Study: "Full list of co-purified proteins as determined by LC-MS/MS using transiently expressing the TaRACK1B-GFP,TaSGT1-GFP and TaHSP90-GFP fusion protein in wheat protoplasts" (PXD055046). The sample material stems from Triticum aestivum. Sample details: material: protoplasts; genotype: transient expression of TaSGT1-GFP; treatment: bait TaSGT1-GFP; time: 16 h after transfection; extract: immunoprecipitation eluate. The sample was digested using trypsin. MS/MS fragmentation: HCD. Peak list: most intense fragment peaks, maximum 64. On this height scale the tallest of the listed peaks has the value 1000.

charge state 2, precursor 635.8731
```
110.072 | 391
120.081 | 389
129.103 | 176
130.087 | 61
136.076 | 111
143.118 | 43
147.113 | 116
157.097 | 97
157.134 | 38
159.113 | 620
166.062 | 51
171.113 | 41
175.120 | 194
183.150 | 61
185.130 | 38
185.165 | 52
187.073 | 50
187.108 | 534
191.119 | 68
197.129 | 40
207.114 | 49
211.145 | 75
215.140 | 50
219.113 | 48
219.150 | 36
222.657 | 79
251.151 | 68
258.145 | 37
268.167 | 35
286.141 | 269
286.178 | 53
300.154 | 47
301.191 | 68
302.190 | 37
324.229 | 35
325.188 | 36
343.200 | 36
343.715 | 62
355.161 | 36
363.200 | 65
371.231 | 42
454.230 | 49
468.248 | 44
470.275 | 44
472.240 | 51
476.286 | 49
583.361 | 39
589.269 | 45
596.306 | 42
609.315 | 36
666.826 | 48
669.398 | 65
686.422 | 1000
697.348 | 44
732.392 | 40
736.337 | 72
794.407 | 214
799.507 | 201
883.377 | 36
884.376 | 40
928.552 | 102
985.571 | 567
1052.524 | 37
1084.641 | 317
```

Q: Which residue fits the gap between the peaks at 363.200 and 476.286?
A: The spacing of 113.086 matches leucine or isoleucine (L/I), whose residue mass is 113.084.

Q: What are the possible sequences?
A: SVVGEIPLLSTR
Certainty: 99%
Could also be: none

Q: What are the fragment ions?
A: 129.103 internal-VG-CO, 157.097 internal-VG, 159.113 a2, 175.120 y1, 183.150 internal-IP-CO, 187.073 internal-GE, 187.108 b2, 211.145 internal-IP, 268.167 b3-H2O, 286.141 internal-VGE, 286.178 b3, 300.154 internal-GEI, 324.229 internal-IPL, 325.188 b4-H2O, 343.200 b4, 343.715 y6(2+), 363.200 y3, 454.230 b5-H2O, 472.240 b5, 476.286 y4, 669.398 y6-NH3, 686.422 y6, 799.507 y7, 928.552 y8, 985.571 y9, 1084.641 y10
Apparently also in the isolation window: LAM[+15.9949]QEFM[+15.9949]ILPTGASSFK (3+), giving 147.113 y1, 185.130 b2, 468.248 y4, 589.269 b5, 596.306 y6, 736.337 b6, 794.407 y8, 883.377 b7